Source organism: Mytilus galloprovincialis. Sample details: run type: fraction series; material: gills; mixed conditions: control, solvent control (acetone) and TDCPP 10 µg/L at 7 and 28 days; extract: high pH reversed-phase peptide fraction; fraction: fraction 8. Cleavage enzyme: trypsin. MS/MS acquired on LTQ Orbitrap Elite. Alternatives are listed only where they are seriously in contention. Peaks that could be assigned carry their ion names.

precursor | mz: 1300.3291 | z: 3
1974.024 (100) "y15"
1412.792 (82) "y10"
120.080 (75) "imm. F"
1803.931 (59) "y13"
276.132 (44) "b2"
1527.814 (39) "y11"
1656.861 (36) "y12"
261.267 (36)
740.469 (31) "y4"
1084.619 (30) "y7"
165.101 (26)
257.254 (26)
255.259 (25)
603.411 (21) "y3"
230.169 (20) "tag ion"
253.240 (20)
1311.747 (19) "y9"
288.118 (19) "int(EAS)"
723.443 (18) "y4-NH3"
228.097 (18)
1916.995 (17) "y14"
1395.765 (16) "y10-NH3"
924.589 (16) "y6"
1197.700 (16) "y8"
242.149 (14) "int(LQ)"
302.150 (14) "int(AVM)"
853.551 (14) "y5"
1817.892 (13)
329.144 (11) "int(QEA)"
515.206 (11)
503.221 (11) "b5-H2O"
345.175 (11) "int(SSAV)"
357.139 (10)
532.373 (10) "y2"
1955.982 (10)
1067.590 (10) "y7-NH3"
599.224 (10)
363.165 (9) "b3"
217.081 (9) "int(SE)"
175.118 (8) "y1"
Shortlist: {"FQSSAVMALQEASEAYLVGLFEDTNLC[Carbamidomethyl]AIHAK[TMT6plex]R": 0.99}
PTMs: carbamidomethylation on C27 and a TMT 6/10/11-plex tag on K32
Chemical formula: C169[13C]4H273N44[15N]O53S2
Calculated monoisotopic mass: 3897.9596 Da
Precursor error: +1.5 ppm
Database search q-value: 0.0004
Precursor neutral mass: 3897.965 Da
Residues whose order the peaks leave open: F1-Q2, S4-V18